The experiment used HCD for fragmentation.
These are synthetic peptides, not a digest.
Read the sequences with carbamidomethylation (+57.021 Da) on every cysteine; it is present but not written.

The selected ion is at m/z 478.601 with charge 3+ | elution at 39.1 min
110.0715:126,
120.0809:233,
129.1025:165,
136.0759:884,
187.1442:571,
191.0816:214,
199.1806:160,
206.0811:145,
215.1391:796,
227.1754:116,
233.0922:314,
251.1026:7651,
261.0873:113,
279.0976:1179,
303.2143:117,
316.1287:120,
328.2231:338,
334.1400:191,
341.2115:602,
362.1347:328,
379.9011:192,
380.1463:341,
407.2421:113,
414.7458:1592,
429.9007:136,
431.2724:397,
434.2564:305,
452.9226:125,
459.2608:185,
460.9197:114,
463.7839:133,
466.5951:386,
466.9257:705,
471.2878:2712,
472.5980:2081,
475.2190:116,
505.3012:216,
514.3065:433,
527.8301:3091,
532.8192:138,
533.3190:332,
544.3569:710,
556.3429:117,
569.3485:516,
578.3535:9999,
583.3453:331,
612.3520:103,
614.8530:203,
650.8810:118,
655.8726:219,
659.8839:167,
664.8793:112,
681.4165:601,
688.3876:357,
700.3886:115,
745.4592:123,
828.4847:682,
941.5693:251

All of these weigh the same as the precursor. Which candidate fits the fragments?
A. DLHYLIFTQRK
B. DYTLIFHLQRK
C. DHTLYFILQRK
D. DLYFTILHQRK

B
Number of matched b and y ions: 3 for A, 14 for B, 4 for C and 5 for D.

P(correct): 99%
Ion assignments: y9 2+ at 578.35, a2 at 251.10, y8 2+ at 527.83, y7 2+ at 471.29, prec-H2O 3+ at 472.60, y6 2+ at 414.75, b2 at 279.10, immonium Y at 136.08, internal-TL at 215.14, y4 at 544.36, y6 at 828.48, y5 2+ at 341.21, y5 at 681.42, internal-TL-CO at 187.14, y9-H2O 2+ at 569.35, y3 at 431.27, b3 at 380.15, internal-TLI at 328.22, b3-H2O at 362.13, y7 at 941.57, immonium F at 120.08, y10 2+ at 659.88, y1-H2O at 129.10, internal-LI-CO at 199.18, immonium H at 110.07, y10-H2O 2+ at 650.88, y2 at 303.21, b4-H2O at 475.22, internal-LI at 227.18, b2-H2O at 261.09